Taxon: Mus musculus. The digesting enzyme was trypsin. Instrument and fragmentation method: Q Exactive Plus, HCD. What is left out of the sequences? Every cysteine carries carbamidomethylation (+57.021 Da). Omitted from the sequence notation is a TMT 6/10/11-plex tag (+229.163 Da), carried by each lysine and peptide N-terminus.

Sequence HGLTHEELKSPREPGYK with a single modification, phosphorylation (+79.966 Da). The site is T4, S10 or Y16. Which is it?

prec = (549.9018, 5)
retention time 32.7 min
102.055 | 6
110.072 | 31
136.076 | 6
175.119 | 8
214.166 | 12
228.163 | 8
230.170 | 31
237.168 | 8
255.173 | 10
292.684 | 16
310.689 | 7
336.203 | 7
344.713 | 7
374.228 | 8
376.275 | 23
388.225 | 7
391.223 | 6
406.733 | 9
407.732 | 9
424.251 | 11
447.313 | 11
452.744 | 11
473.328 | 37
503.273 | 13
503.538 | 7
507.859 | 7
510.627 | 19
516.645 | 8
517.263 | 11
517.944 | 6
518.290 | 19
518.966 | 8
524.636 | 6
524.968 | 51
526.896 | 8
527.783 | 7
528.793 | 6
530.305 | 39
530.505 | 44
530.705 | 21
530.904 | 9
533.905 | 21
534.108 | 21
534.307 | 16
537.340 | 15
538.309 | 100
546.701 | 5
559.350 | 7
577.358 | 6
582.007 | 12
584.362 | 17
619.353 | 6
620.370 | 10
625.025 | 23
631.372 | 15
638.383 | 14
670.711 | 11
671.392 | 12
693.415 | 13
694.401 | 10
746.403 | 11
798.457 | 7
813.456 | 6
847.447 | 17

It is S10, and not T4, that fits b6(2+) at 452.744, b7(2+) at 517.263 and b4 at 638.383. Checked against y7(2+) at 538.309 and y4 at 693.415: S10 fits, no fit for Y16. The modification lies on S10, hence HGLTHEELKS(ph)PREPGYK.

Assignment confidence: 99%
Annotated peaks: y1 +K = 376.275, y4 +PGY = 693.415, y7(2+) +PRE = 538.309, b2 +HG = 424.251, b3 +L = 537.340, b4 +T = 638.383, b5(2+) +H = 388.225, b6(2+) +E = 452.744, b7(2+) +E = 517.263, b4-H2O = 620.370, b4-H2O(2+) = 310.689, precursor-H3PO4(5+) = 530.305, Imm-E = 102.055, Imm-H = 110.072, Imm-Y = 136.076, tag ion = 230.170, precursor-H3PO4(5+) M+1 = 530.505, precursor-H3PO4(5+) M+2 = 530.705, precursor-H3PO4(5+) M+3 = 530.904